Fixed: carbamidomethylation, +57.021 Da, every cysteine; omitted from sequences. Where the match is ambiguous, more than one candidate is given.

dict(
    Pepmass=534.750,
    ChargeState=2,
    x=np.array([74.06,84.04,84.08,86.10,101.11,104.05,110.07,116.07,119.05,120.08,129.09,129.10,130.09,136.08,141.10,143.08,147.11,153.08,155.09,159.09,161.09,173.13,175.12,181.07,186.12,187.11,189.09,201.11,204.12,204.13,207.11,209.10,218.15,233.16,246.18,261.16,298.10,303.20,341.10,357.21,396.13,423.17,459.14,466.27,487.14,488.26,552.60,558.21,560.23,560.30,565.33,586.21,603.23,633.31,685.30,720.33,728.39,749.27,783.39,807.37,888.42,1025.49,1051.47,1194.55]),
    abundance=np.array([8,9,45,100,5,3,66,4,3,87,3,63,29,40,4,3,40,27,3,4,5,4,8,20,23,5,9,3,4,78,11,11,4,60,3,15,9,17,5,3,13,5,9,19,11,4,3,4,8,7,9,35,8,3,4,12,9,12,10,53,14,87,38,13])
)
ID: (carb)-HCYVYVGK, probable, 90%
Modified residues: carbamylation on the N-terminus
Chemical formula: C48H69N13O13S
Monoisotopic mass: 1067.4859 Da
Share of listed intensity explained: 43%
Source protein: Gelsolin-like domain-containing protein (NEMVEDRAFT_v1g243391, A7S7K4)
Species: Nematostella vectensis
Observed mass: 1067.485 Da
Order taken from the database: none
Assignments: K-NH3 immonium 84.08, K immonium 101.11, H immonium 110.07, y1-H2O 129.10, y1-NH3 130.09, Y immonium 136.08, y1 147.11, a1 153.08, b1 181.07, y2-H2O 186.12, y2-NH3 187.11, y2 204.13, y3 303.20, b2 341.10, CYV internal 423.17, y4 466.27, y5 565.33, b4 603.23, y6 728.39, y7 888.42

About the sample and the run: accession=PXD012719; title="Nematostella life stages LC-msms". Organism(s): Nematostella vectensis. Protein digestion was performed with trypsin. Acquisition instrument: Q Exactive. Fragment peaks have been charge-reduced to 1+ wherever their charge could be determined.